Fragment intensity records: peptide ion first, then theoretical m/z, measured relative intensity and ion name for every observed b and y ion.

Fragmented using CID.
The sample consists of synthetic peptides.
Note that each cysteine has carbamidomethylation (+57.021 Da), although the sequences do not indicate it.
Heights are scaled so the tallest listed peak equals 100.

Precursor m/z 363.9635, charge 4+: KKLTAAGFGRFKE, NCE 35
129.10 | 1 (b2++)
148.06 | 4 (y1)
205.14 | 2 (b6+++)
271.69 | 2 (b5++)
276.16 | 5 (y2)
280.82 | 4 (y7+++)
290.17 | 9 (y4++)
304.50 | 20 (y8+++)
307.21 | 2 (b6++)
318.68 | 6 (y5++)
328.18 | 7 (y9+++)
370.28 | 1 (b3)
392.21 | 15 (y6++)
420.72 | 100 (y7++)
442.25 | 20 (y12+++)
456.24 | 94 (y8++)
491.76 | 17 (y9++)
542.37 | 4 (b5)
598.82 | 2 (y11++)
636.35 | 4 (y5)

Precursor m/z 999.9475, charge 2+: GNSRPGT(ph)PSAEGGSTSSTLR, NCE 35
389.25 | 2 (y3)
415.20 | 4 (b4)
476.28 | 3 (y4)
503.21 | 3 (b10++)
512.26 | 2 (b5)
563.31 | 4 (y5)
569.28 | 6 (b6)
576.78 | 2 (y12++)
596.24 | 2 (b12++)
624.75 | 2 (b13++)
625.30 | 1 (y13++)
664.36 | 5 (y6)
744.32 | 3 (y15++)
750.29 | 5 (b7)
751.39 | 7 (y7)
805.83 | 2 (b17++)
808.42 | 6 (y8)
847.35 | 8 (b8)
856.35 | 10 (b18++)
865.44 | 100 (y9)
912.89 | 4 (b19++)
914.42 | 31 (y18++)
934.38 | 2 (b9)
971.44 | 4 (y19++)
1065.52 | 10 (y11)
1134.46 | 21 (b11)
1152.55 | 1 (y12)
1191.48 | 3 (b12)
1248.50 | 3 (b13)
1249.60 | 39 (y13)
1335.53 | 2 (b14)
1436.58 | 1 (b15)
1487.64 | 4 (y15)
1584.69 | 3 (y16)
1824.78 | 4 (b19)

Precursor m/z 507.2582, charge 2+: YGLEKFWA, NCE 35
221.09 | 18 (b2)
276.13 | 9 (y2)
334.18 | 14 (b3)
397.22 | 13 (y6++)
423.20 | 3 (y3)
425.73 | 4 (y7++)
463.22 | 100 (b4)
551.30 | 14 (y4)
591.31 | 8 (b5)
680.34 | 34 (y5)
738.38 | 19 (b6)
793.42 | 25 (y6)
850.45 | 17 (y7)
924.46 | 15 (b7)

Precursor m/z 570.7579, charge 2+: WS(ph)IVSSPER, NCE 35
175.12 | 7 (y1)
244.63 | 2 (y4++)
304.16 | 4 (y2)
337.68 | 1 (y6++)
354.08 | 22 (b2)
394.22 | 5 (y7++)
401.21 | 63 (y3)
467.17 | 17 (b3)
477.72 | 18 (y8++)
488.25 | 76 (y4)
575.28 | 33 (y5)
653.27 | 5 (b5)
674.35 | 100 (y6)
740.30 | 4 (b6)
787.43 | 48 (y7)
954.43 | 11 (y8)
966.40 | 1 (b8)

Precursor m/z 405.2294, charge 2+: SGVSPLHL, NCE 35
145.06 | 4 (b2)
244.13 | 32 (b3)
269.16 | 2 (y2)
331.16 | 15 (b4)
333.20 | 25 (y6++)
339.68 | 3 (b7++)
361.71 | 1 (y7++)
382.24 | 3 (y3)
479.30 | 33 (y4)
541.30 | 2 (b6)
566.33 | 100 (y5)
665.40 | 13 (y6)
678.36 | 1 (b7)
722.42 | 2 (y7)

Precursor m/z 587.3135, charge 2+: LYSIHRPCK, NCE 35
277.15 | 15 (b2)
307.14 | 3 (y2)
349.18 | 9 (y5++)
364.19 | 16 (b3)
385.72 | 11 (b6++)
404.20 | 35 (y3)
405.72 | 19 (y6++)
434.25 | 3 (b7++)
449.24 | 100 (y7++)
477.27 | 4 (b4)
514.26 | 21 (b8++)
530.77 | 25 (y8++)
560.30 | 54 (y4)
614.33 | 20 (b5)
697.36 | 71 (y5)
770.43 | 58 (b6)
810.44 | 15 (y6)
867.48 | 1 (b7)
897.47 | 62 (y7)
1027.51 | 3 (b8)

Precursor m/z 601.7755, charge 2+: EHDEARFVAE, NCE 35
219.10 | 38 (y2)
267.11 | 25 (b2)
318.17 | 5 (y3)
382.14 | 13 (b3)
411.21 | 2 (y7++)
443.20 | 24 (b7++)
465.23 | 9 (y4)
468.72 | 5 (y8++)
492.73 | 75 (b8++)
511.18 | 7 (b4)
528.25 | 100 (b9++)
537.25 | 67 (y9++)
582.22 | 5 (b5)
621.34 | 18 (y5)
692.37 | 29 (y6)
738.32 | 5 (b6)
821.42 | 22 (y7)
885.38 | 4 (b7)
936.44 | 71 (y8)
984.45 | 25 (b8)
1055.49 | 9 (b9)

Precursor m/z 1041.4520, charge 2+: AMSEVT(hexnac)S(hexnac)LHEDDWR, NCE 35
361.20 | 6 (y2)
857.35 | 2 (y6)
940.41 | 100 (y12++)
1721.71 | 1 (b12)
1879.82 | 3 (y12)